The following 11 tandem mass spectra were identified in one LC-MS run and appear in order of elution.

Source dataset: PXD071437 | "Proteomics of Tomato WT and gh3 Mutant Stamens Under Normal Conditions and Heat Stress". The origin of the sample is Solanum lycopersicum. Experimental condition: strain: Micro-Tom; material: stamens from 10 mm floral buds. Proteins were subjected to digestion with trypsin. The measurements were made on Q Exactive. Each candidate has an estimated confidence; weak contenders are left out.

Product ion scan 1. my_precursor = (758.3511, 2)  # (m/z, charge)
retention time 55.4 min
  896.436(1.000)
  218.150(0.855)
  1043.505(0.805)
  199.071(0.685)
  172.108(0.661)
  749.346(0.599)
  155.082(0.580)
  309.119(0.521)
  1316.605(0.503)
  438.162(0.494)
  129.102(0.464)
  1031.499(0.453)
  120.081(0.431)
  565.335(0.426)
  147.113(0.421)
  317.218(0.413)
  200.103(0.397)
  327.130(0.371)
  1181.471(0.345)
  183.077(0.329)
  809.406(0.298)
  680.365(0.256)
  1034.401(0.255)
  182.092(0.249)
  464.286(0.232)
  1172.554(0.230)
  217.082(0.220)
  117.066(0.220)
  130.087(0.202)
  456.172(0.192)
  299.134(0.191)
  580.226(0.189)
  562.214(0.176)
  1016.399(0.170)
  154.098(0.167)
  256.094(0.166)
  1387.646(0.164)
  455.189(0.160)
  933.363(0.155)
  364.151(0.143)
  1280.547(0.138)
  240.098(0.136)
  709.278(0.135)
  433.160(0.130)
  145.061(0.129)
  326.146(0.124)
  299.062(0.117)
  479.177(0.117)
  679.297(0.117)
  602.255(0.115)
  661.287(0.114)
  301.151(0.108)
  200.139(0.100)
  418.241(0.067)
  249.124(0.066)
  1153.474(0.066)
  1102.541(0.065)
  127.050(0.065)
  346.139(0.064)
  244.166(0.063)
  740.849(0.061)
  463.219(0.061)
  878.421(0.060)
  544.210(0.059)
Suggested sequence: QAGSEFSEDTFVAK (very strong, 99%)
Peak annotations:
internal GS-28 117.066
imm. F 120.081
internal GS-18 127.050
y1-18 129.102
y1-17 130.087
internal GS 145.061
y1 147.113
a2 172.108
b2-18 182.092
b2-17 183.077
internal SE-18 199.071
b2 200.103
y2-18 200.139
internal SE 217.082
y2 218.150
b3-17 240.098
internal TF 249.124
y3 317.218
b4-18 326.146
b4-17 327.130
internal SEF-18 346.139
internal SEF 364.151
b5-18 455.189
b5-17 456.172
internal DTFV 463.219
y4 464.286
internal FSED 479.177
y5 565.335
b6-18 602.255
y6 680.365
precursor-18^2 749.346
y7 809.406
y8-18 878.421
y8 896.436
b9-18 933.363
b10-18 1034.401
y9 1043.505
y10 1172.554
b11-18 1181.471
b12-18 1280.547
y12 1316.605
y13 1387.646

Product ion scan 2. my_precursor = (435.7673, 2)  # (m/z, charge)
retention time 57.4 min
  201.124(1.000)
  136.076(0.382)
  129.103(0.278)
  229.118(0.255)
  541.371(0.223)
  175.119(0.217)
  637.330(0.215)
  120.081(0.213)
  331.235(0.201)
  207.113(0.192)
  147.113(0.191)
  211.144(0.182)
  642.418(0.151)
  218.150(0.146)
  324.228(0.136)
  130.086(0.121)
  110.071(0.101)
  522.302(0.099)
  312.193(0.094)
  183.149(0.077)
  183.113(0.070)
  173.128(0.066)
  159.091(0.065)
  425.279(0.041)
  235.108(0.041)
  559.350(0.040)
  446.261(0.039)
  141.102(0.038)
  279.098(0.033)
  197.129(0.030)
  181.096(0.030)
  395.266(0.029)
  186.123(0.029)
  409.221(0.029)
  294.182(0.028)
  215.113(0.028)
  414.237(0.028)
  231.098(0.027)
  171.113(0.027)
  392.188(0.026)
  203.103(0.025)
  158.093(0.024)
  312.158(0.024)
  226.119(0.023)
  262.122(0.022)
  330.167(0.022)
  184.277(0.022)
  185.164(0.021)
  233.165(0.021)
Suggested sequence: DLTPILAK (very strong, 99%)
Peak annotations:
y1-18 129.103
y1-17 130.086
y1 147.113
internal PI-28 183.149
a2 201.124
internal PI 211.144
y2 218.150
b2 229.118
internal LTP-18 294.182
b3-18 312.158
internal LTP 312.193
internal PIL 324.228
b3 330.167
y3 331.235
internal PILA 395.266
internal LTPI 425.279
y5 541.371
y6 642.418

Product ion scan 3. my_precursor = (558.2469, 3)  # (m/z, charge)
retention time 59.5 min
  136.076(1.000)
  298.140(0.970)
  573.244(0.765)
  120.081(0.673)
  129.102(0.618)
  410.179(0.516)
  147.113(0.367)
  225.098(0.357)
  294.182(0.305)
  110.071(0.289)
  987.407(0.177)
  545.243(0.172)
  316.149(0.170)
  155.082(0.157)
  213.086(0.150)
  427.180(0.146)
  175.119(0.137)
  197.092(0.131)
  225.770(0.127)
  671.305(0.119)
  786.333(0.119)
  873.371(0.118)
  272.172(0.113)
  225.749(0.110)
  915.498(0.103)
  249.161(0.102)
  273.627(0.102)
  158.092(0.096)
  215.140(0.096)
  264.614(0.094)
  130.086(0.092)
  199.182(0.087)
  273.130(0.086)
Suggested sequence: SHGQYLNSDDDFFK (very strong, 99%)
Peak annotations:
imm. H 110.071
imm. F 120.081
y1-18 129.102
y1-17 130.086
imm. Y 136.076
y1 147.113
b2 225.098
y2 294.182
b4 410.179
b5 573.244
y5 671.305
y6 786.333
y7 873.371
y8 987.407

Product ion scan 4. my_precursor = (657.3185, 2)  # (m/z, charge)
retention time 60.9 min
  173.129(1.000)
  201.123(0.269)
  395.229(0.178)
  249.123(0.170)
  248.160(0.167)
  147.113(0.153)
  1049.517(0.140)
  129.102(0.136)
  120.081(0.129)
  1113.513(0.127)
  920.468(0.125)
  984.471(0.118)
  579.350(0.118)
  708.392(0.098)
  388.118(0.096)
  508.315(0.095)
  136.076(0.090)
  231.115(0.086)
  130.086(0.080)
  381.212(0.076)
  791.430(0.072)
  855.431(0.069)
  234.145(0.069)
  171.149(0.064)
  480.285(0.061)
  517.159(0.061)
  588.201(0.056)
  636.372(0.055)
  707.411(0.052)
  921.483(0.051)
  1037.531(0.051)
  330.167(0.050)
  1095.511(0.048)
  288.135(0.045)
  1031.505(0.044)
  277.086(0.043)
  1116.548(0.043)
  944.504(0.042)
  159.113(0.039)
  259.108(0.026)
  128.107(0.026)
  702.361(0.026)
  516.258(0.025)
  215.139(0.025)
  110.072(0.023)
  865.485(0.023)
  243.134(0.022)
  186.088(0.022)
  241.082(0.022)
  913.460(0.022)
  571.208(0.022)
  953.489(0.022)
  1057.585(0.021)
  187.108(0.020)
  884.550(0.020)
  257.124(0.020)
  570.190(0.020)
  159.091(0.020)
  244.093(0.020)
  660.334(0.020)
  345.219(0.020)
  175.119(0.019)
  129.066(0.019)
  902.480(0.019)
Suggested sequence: SLEEM(+15.99)EALFTK (very strong, 99%)
Peak annotations:
imm. F 120.081
y1-18 129.102
y1-17 130.086
y1 147.113
a2 173.129
b2 201.123
internal LE-28 215.139
internal FT-18 231.115
internal LE 243.134
y2 248.160
internal FT 249.123
internal EM(+15.99) 277.086
b3 330.167
y3 395.229
y4 508.315
y5 579.350
y6 708.392
y7-64 791.430
y7 855.431
y8-64 920.468
y8 984.471
y9-64 1049.517
y9-18 1095.511
y9 1113.513

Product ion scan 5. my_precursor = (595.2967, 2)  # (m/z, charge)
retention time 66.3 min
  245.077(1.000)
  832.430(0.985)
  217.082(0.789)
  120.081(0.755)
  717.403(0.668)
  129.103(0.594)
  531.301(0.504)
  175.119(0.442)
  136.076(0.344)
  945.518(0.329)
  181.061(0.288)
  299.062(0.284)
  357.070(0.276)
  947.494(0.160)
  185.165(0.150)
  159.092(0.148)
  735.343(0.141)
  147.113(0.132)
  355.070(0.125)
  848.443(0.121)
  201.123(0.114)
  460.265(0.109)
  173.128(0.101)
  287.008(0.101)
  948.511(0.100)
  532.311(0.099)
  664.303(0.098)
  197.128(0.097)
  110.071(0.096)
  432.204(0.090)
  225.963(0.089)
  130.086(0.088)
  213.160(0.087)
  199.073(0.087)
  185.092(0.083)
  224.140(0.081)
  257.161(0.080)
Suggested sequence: DEIDSVAWVR (very strong, 99%)
Peak annotations:
imm. W 159.092
y1 175.119
a2 217.082
b2 245.077
y2-17 257.161
y3 460.265
y4 531.301
y6 717.403
y7 832.430
y8 945.518

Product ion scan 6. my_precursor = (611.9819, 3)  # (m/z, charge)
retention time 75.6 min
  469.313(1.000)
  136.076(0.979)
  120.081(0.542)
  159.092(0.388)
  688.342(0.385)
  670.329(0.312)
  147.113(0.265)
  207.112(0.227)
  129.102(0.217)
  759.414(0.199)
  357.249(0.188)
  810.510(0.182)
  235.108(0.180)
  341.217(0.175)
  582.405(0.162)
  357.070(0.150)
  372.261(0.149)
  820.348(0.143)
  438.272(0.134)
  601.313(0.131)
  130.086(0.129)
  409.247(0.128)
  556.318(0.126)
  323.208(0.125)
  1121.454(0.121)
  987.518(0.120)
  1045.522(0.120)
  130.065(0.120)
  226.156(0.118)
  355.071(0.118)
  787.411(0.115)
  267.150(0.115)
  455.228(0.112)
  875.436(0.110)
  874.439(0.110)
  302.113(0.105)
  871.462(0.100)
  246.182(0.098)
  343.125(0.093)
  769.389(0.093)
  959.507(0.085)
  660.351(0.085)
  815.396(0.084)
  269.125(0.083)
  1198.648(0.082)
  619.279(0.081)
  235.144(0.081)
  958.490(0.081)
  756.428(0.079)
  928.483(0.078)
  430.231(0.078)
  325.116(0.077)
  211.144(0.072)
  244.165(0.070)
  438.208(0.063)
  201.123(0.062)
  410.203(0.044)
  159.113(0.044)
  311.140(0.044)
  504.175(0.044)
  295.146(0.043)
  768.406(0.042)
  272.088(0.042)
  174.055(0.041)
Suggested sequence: QSGSLYSDWDILPPKK (strong, 90%)
Peak annotations:
y1-18 129.102
y1-17 130.086
imm. Y 136.076
y1 147.113
imm. W 159.092
internal SL 201.123
internal LP 211.144
internal PK 226.156
internal DW 302.113
internal PPK 323.208
b4-17 343.125
y3 372.261
b5-18 455.228
y4 469.313
internal SDWD 504.175
b6-17 619.279
y7 810.510
b8-18 820.348
b10-18 1121.454
y10 1198.648

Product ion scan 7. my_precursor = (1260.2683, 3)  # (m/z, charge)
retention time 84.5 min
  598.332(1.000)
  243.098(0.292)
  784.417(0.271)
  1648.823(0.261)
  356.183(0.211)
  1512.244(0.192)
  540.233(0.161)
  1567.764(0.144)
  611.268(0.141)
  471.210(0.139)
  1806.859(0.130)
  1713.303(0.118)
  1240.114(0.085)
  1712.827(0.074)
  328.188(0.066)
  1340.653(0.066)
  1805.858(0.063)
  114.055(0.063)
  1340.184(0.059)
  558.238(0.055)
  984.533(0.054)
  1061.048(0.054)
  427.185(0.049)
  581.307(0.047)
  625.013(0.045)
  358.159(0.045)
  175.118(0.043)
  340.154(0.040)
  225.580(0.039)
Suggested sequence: (+42.01)-AEIDSAQSQETVTQETQNKPMTTSFSIWPPTQR (strong, 90%)
Peak annotations:
b1 114.055
y1 175.118
b2 243.098
a3 328.188
internal EID-18 340.154
b3 356.183
internal EID 358.159
b4 471.210
b5-18 540.233
b5 558.238
y5-17 581.307
y5 598.332
b6-18 611.268
y6 784.417
y8 984.533
y14 1648.823

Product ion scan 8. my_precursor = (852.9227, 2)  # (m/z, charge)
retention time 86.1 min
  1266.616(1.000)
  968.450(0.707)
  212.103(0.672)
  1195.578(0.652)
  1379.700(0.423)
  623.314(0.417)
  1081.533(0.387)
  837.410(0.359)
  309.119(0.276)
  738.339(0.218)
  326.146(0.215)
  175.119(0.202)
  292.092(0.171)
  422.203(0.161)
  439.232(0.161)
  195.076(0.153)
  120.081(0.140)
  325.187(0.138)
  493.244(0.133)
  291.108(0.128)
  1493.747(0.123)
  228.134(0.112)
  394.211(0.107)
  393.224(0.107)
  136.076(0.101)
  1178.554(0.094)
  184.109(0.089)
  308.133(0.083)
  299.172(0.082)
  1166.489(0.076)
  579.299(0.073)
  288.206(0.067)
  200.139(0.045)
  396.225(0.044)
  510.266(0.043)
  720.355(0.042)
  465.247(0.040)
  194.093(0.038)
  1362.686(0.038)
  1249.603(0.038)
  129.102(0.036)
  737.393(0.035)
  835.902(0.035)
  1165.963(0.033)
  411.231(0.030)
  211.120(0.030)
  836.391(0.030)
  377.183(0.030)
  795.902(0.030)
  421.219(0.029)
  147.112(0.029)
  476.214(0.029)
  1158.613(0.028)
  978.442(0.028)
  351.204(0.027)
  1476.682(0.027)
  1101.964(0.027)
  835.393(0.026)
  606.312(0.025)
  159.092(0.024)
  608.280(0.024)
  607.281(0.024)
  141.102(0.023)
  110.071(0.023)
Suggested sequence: NPNLANLMVDTEFAR (very strong, 99%)
Peak annotations:
imm. F 120.081
y1 175.119
a2 184.109
b2-18 194.093
b2-17 195.076
internal NL-28 200.139
b2 212.103
internal NL 228.134
internal NLA 299.172
b3-18 308.133
b3-17 309.119
internal PNL 325.187
b3 326.146
y3 393.224
internal PNLA 396.225
b4-18 421.219
b4-17 422.203
b4 439.232
y8-17^2 476.214
b5-17 493.244
b5 510.266
b6-17 607.281
y5 623.314
b7 737.393
y6 738.339
y14^2 795.902
y7 837.410
y8 968.450
y9 1081.533
y10-17 1178.554
y10 1195.578
y11 1266.616
y12 1379.700
y13 1493.747

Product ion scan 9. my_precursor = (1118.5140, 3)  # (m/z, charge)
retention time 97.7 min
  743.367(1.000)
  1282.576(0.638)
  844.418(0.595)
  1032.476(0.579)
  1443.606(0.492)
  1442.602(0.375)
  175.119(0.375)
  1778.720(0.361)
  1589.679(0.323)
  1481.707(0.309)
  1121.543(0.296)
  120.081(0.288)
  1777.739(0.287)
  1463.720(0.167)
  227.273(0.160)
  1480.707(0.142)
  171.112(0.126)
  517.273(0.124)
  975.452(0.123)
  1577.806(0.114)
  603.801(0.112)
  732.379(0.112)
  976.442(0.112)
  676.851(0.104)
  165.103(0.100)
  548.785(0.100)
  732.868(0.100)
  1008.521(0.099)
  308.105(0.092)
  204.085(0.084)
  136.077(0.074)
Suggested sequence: LGSPLSWEHITNQIGMFC(+57.02)YSGMTPEQVDR (strong, 90%)
Peak annotations:
imm. F 120.081
imm. Y 136.077
b2 171.112
y1 175.119
internal FC(+57.02) 308.105
y4 517.273
y6 743.367
y7 844.418
y8 975.452
y9 1032.476
y11 1282.576
y12 1442.602
y12+i 1443.606
b13 1463.720
y13 1589.679
y15 1777.739

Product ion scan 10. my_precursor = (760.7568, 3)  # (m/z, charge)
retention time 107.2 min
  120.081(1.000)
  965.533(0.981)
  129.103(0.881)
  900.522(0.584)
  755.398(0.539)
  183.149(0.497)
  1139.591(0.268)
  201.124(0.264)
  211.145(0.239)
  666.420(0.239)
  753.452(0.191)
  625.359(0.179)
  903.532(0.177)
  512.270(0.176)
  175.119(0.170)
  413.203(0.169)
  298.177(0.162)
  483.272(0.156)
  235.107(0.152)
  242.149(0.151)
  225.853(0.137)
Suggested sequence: DLKPLVSFLQSSPLSASLYSK (strong, 90%)
Peak annotations:
imm. F 120.081
y1-18 129.103
internal PL-28 183.149
a2 201.124
internal PL 211.145
internal SF 235.107
internal LQ 242.149
internal SPL 298.177
y9^2 483.272
b6 666.420
b7 753.452
y7 755.398
b8 900.522
y9 965.533
y11 1139.591

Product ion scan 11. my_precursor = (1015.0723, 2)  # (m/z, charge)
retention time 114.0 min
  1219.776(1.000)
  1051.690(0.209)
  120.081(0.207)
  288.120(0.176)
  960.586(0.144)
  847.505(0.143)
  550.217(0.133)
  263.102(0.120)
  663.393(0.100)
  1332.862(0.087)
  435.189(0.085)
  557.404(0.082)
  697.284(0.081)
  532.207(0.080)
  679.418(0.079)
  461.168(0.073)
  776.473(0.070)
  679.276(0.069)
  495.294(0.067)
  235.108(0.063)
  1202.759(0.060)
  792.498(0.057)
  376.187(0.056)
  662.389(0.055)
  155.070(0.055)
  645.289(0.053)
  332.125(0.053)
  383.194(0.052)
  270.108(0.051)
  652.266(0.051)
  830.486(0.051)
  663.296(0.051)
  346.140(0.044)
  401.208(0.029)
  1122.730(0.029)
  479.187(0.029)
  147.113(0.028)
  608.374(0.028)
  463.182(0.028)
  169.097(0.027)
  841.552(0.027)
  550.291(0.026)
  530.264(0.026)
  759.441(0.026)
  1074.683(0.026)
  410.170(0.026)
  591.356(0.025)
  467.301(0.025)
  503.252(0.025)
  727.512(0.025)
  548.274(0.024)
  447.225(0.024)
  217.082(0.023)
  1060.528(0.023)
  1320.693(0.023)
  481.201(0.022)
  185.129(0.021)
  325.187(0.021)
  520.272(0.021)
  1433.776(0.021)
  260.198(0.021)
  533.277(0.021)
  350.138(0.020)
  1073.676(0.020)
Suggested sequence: FDFSEALPAPLNGILAILK (very strong, 99%)
Peak annotations:
imm. F 120.081
y1 147.113
internal PA 169.097
internal AL 185.129
internal SE 217.082
a2 235.108
y2 260.198
b2 263.102
internal SEA-18 270.108
internal SEA 288.120
internal PLN 325.187
internal DFS-18 332.125
internal DFS 350.138
b3 410.170
internal FSEA 435.189
b4-18 479.187
internal PLNGI 495.294
y5 557.404
internal PLNGIL 608.374
b6-18 679.276
b6 697.284
y7 727.512
y8 841.552
y10 1051.690
y11 1122.730
y12-17 1202.759
y12 1219.776
y13 1332.862